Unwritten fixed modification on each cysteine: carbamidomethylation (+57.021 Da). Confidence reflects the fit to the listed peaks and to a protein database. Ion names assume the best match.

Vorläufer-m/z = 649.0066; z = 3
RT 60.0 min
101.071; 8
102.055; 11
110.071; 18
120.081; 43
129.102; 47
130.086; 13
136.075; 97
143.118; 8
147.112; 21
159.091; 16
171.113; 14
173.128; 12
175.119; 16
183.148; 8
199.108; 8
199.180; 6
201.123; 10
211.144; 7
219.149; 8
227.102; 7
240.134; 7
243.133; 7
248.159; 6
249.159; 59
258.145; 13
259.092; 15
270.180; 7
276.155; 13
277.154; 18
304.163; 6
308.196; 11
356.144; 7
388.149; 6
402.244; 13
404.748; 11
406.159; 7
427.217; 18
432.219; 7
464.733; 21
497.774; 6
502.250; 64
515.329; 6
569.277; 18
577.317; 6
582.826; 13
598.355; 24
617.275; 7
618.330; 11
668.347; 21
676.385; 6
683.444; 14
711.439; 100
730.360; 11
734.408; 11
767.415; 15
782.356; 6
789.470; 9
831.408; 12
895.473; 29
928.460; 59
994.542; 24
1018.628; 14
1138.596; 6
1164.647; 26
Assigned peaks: y1 at 175.119; y2 at 304.163; y3 at 432.219; y4 at 569.277; y5 at 668.347; y6 at 767.415; y7 at 895.473; y8 at 994.542; y8++ at 497.774; y10 at 1164.647; y10++ at 582.826; b2 at 277.154; a2 at 249.159; int. VGL at 270.180; int. EEF-H2O at 388.149; int. EEF at 406.159; imm Q at 101.071; imm E at 102.055; imm H at 110.071; imm F at 120.081; imm Y at 136.075
Shortlist: {"YLEEFVGLVQVVHQER": "90%"}
PTMs: none; Chemical formula: C89H137N23O26; Monoisotopic mass: 1944.0105 Da; Error: -6.4 ppm; Bond coverage: 10 of 15
Probable co-eluting peptide: KADIGLLPPLPTLDPEEK (3+), giving y1 at 147.112; y2 at 276.155; y4 at 502.250; b6 at 598.355; y5 at 617.275; b7 at 711.439; y6 at 730.360; y7 at 831.408; y8 at 928.460; b10 at 1018.628; y10 at 1138.596

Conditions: Protease: trypsin. Source instrument: Q Exactive HF-X.